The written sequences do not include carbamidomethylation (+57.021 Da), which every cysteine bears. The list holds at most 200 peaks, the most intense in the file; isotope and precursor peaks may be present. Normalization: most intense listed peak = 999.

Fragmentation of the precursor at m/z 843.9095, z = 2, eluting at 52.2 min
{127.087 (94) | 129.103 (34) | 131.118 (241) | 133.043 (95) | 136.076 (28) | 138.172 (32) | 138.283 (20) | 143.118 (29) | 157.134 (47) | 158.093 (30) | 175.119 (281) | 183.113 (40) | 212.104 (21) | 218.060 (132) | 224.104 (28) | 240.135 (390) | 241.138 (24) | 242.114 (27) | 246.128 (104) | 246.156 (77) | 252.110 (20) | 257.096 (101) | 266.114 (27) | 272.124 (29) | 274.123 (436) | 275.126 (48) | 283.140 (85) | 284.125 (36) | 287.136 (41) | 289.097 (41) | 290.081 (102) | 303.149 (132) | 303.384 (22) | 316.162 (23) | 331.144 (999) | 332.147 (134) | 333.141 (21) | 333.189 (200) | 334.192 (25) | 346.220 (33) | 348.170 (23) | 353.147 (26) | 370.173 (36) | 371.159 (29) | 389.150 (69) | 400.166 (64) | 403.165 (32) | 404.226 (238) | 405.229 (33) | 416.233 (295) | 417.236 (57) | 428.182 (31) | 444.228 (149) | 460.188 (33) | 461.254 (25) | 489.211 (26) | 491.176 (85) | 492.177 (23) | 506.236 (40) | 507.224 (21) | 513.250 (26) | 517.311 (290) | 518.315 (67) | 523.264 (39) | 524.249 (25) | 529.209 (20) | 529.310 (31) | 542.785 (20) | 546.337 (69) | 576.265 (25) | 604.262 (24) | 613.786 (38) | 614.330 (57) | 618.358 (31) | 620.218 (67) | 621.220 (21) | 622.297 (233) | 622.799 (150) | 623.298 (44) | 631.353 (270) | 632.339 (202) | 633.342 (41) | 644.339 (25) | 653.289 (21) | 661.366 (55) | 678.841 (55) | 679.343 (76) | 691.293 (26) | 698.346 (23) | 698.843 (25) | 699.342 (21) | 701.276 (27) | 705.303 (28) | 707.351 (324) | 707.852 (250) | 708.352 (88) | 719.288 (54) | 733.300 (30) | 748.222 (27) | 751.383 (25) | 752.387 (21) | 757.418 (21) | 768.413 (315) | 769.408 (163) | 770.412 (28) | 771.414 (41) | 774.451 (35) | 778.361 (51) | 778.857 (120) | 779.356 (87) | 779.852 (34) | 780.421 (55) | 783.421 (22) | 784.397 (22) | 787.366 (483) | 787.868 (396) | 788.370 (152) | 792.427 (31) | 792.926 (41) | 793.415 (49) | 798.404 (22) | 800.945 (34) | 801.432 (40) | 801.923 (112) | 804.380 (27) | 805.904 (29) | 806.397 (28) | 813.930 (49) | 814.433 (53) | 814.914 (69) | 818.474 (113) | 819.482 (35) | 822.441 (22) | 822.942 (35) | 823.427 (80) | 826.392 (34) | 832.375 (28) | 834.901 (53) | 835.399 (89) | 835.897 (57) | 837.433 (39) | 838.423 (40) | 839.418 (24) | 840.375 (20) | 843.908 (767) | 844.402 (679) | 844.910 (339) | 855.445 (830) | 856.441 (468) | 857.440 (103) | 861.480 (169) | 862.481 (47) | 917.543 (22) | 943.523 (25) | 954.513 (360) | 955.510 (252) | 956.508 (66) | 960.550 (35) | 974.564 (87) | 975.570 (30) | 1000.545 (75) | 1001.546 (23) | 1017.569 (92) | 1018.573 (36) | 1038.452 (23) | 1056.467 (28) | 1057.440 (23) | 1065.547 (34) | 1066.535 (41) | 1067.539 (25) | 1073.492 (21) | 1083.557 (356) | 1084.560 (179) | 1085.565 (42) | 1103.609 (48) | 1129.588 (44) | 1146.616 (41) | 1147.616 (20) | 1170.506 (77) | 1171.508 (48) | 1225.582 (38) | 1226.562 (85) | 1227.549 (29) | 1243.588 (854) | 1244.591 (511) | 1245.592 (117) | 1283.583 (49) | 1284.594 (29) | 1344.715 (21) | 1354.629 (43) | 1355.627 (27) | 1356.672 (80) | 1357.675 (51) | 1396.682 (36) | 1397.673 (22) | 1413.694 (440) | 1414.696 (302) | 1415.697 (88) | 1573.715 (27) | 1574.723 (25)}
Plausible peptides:
* ICGICQ[+0.9840]VSHNLASAR | 99%
PTMs: deamidation on Q6
Elemental formula: C68H115N23O23S2
Monoisotopic mass: 1685.7978 Da
Intensity explained: 71%
Cleavages seen: 14 of 14
Neutral mass: 1685.804 Da
Marked peaks: 331.14: b3 | 1243.59: y11 | 855.45: y8 | 843.91: parent^2 | 1244.59: y11 iso1 | 787.37: y14^2 | 856.44: y8 iso1 | 1413.69: y13 | 274.12: b2 | 787.87: y14^2 iso1 | 954.51: y9 | 1083.56: y10 | 707.35: y13^2 | 768.41: y7 | 1414.70: y13 iso1 | 416.23: a4 | 517.31: y5 | 175.12: y1 | 631.35: y6 | 955.51: y9 iso1 | 707.85: y13^2 iso1 | 404.23: y4 | 622.30: y11^2 | 333.19: y3 | 1084.56: y10 iso1 | 788.37: y14^2 iso2 | 622.80: y11^2 iso1 | 444.23: b4 | 332.15: b3 iso1 | 218.06: int(CG) | 303.15: a3 | 778.86: y14-17^2 | 1245.59: y11 iso2 | 246.13: a2 | 857.44: y8 iso2 | 290.08: int(CQ[+0.9840]) | 133.04: imm(C(cam)) | 835.40: parent-17^2 | 1415.70: y13 iso2 | 708.35: y13^2 iso2 | 779.36: y14-17^2 iso1 | 1226.56: y11-17 | 491.18: int(CGIC) | 1356.67: y12 | 246.16: y2 | 1170.51: b10 | 679.34: y12^2 iso1 | 389.15: int(CQ[+0.9840]V) | 518.32: y5 iso1 | 956.51: y9 iso2 | 835.90: parent-17^2 iso1 | 417.24: a4 iso1 | 614.33: y6-17 | 678.84: y12^2 | 834.90: parent-18^2 | 1357.68: y12 iso1 | 778.36: y14-18^2 | 1283.58: b11 | 1171.51: b10 iso1 | 275.13: b2 iso1 | 623.30: y11^2 iso2 | 1354.63: b12 | 1085.57: y10 iso2 | 1066.54: y10-17 | 838.42: y8-17 | 837.43: y8-18 | 613.79: y11-17^2 | 1225.58: y11-18 | 779.85: y14-17^2 iso2 | 1065.55: y10-18 | 405.23: y4 iso1 | 460.19: int(GICQ[+0.9840]) | 403.17: int(ICQ[+0.9840]) | 158.09: y1-17 | 733.30: b6 | 1284.59: b11 iso1 | 1056.47: b9 | 705.30: a6 | 832.38: b7 | 1573.72: y14 | 1355.63: b12 iso1 | 804.38: a7 | 1067.54: y10-17 iso1 | 334.19: y3 iso1 | 751.38: y7-17 | 1574.72: y14 iso1 | 576.27: a5 | 698.84: y13-17^2 | 604.26: b5 | 698.35: y13-18^2 | 492.18: int(CGIC) iso1 | 316.16: y3-17 | 1038.45: b9-18 | 752.39: y7-17 iso1 | 699.34: y13-17^2 iso1 | 252.11: int(HN)

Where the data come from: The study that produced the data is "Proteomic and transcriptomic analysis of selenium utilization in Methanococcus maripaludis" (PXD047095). Sample organism: Methanococcus maripaludis. Experimental condition: strain: JJ (DSM 2067); genome: CP026606; material: cells; medium: McSe medium. The protein sample was treated with trypsin for digestion. Fragment spectra were generated by HCD and measured on Q Exactive.